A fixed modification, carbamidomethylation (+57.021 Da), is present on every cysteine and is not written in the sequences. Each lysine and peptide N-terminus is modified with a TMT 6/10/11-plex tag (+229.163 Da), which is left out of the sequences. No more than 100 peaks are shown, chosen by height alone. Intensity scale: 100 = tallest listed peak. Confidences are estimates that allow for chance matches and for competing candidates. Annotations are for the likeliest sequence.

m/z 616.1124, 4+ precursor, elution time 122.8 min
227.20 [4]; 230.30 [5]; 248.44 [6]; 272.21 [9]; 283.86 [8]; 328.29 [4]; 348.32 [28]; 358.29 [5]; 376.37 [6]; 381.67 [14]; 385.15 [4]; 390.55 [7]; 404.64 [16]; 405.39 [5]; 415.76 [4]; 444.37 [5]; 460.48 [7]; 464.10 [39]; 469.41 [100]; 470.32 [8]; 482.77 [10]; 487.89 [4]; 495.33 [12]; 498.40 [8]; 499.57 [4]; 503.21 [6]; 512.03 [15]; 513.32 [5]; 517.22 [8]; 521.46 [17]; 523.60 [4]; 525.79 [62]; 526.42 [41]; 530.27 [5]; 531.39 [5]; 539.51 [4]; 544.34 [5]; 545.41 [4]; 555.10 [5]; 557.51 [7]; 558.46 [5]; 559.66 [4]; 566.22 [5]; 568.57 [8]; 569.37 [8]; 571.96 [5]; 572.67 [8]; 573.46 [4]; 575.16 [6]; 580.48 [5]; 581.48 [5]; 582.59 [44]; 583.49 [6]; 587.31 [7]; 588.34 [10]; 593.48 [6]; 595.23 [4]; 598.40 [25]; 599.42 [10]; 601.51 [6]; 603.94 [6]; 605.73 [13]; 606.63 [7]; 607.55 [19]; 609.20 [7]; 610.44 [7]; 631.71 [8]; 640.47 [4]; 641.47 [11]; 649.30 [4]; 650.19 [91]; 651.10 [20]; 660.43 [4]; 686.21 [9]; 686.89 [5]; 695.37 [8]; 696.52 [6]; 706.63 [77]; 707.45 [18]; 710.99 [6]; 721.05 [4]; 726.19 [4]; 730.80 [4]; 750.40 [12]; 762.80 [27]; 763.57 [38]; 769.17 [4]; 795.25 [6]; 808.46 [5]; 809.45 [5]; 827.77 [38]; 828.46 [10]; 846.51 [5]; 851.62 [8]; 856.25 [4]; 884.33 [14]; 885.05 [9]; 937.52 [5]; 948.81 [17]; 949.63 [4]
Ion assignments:
b4^2	348.32
b1	358.29
y6^2	464.10
b6^2	469.41
b2	495.33
y4	498.40
y7^2	521.46
b7^2	525.79
y5	569.37
b8^2	582.59
y9^2	650.19
b4	695.37
y10^2	706.63
y11^2	762.80
b5	808.46
y12^2	827.77
y13^2	884.33
b6	937.52
y14^2	948.81
Likeliest peptide: QHAEIEILAWDKAPILR, 0.99
Modified residues: only the fixed ones
Molecular formula: C108[13C]8H187N27[15N]2O29
Calculated mass: 2460.4259 Da
Precursor mass error: -2.2 ppm
Matched intensity: 48%
Protein match: Mediator of DNA damage checkpoint protein 1 (MDC1, Q14676)

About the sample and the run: The material is from Homo sapiens. The protease here was trypsin. Fragmentation by CID; spectra measured on Orbitrap Fusion Lumos. Fragment tolerance: 0.5 m/z.